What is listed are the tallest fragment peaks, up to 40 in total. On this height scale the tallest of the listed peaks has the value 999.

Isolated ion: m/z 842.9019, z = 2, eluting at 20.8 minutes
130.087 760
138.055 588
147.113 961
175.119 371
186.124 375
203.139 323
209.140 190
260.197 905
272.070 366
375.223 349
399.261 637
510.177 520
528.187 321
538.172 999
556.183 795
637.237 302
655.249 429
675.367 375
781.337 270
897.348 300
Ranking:
#1 EC[+57.0215]EHVQNLGKDDLK, probability 99%
Modifications: carbamidomethylation on C2
Molecular formula: C69H113N21O26S
Monoisotopic mass: 1683.7886 Da
Precursor mass error: +0.4 ppm
Intensity explained: 71%
Protein match: Afamin (AFM, F7B3I5)
Residues: 415-428
Taxon: Equus caballus
Neutral mass: 1683.789 Da
Order taken from the database: E1-H4, Q6-N7, G9-D11
Identified fragments:
147.11: y(1)
260.20: y(2)
375.22: y(3)
675.37: y(6)
556.18: b(4)
655.25: b(5)
897.35: b(7)
130.09: y(1)-NH3
272.07: b(2)-H2O
538.17: b(4)-H2O
637.24: b(5)-H2O
528.19: a(4)
186.12: internal-GK

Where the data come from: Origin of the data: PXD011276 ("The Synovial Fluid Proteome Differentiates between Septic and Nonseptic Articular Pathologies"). The biological material was derived from Equus caballus. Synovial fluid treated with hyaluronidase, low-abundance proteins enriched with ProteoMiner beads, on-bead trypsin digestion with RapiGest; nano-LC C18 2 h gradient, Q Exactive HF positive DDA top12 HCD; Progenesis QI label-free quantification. Sample conditions: material: synovial fluid; health: healthy; collection: post mortem, abattoir; extract: ProteoMiner low-abundance protein enrichment, on-bead tryptic digest. Proteins were cut into peptides with trypsin.